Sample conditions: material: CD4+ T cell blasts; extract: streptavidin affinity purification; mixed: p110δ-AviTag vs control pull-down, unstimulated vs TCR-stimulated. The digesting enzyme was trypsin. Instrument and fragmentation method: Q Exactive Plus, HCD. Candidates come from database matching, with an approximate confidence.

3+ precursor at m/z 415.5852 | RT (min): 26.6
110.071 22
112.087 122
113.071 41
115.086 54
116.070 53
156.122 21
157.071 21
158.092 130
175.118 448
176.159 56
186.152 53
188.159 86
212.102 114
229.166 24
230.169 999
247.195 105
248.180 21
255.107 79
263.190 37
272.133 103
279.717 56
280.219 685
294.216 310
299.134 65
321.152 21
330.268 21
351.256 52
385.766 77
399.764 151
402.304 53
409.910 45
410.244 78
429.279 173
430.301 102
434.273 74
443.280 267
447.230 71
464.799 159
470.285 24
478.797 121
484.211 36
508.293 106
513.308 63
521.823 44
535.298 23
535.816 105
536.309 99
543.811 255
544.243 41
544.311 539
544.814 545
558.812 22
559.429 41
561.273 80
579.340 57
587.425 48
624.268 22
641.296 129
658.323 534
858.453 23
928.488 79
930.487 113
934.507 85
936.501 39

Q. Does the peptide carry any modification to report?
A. Yes, the peptide bears a TMT 6/10/11-plex tag on the N-terminus and a TMT 6/10/11-plex tag on K1.

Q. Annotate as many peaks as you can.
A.
175.118 y1
447.230 y4
561.273 y5
658.323 y6
587.425 b1
294.216 b1^2
399.764 b3^2
443.280 b4^2
478.797 b5^2
535.816 b6^2
158.092 y1-17
272.133 y2-17
544.243 y5-17
641.296 y6-17
321.152 y6-17^2
434.273 b4-18^2
470.285 b5-17^2
559.429 a1
409.910 prec-17^3
299.134 PNS internal
484.211 PNSAN internal
112.087 R-17 immonium
230.169 whole tag

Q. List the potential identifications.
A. [TMT6plex]-K[TMT6plex]PNSANR (confident, 99%)

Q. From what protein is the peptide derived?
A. Small ribosomal subunit protein uS12m (Mrps12, O35680), residues 72 to 78.

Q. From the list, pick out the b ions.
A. b1, b3, b4, b5 and b6.